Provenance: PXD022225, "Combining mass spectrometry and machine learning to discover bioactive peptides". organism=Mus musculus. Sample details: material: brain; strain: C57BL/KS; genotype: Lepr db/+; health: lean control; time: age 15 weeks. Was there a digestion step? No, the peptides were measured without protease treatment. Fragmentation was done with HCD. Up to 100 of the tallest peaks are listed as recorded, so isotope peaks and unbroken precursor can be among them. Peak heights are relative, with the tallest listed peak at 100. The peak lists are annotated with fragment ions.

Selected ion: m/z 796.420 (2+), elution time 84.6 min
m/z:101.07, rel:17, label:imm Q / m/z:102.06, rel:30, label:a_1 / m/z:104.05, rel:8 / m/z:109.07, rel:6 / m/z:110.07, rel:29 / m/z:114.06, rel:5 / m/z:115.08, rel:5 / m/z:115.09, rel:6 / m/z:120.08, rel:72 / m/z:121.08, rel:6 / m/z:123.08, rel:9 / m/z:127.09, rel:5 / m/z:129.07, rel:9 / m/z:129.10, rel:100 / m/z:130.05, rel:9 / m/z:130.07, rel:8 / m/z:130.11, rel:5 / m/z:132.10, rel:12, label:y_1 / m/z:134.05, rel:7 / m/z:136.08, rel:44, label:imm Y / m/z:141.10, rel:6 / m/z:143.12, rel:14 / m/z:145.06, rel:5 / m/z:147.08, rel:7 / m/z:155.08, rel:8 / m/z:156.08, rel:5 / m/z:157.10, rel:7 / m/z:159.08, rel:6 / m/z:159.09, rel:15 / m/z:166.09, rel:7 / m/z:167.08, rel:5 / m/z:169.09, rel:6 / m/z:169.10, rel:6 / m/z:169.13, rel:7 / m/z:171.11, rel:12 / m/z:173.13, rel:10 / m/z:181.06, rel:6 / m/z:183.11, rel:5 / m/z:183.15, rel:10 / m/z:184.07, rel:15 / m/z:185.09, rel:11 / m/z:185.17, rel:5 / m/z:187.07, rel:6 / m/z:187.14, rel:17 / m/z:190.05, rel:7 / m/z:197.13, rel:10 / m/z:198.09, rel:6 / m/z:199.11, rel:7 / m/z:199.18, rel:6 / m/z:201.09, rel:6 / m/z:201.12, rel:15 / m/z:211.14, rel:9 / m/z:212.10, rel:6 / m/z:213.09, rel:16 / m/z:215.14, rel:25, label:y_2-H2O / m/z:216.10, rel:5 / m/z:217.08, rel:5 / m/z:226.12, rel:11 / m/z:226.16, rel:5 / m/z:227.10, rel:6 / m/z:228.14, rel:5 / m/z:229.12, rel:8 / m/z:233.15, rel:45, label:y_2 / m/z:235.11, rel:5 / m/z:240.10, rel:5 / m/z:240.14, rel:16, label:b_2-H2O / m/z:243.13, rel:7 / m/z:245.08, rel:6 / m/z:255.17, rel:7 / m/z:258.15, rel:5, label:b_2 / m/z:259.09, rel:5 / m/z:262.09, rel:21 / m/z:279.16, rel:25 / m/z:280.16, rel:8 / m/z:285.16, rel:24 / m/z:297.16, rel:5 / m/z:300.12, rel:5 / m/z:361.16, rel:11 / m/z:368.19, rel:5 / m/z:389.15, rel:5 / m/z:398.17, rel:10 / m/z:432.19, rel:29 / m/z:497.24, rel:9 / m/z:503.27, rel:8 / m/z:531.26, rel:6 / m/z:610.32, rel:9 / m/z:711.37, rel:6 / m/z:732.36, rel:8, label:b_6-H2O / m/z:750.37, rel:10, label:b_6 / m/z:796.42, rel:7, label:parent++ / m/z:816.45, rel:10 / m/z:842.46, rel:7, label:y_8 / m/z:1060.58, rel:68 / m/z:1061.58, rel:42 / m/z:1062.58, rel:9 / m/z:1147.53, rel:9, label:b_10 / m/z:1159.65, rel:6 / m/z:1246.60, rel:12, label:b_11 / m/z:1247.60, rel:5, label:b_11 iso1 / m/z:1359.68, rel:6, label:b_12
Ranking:
1. EKSYELPDGQVITI (90%)
PTMs: none; Chemical formula: C71H114N16O25; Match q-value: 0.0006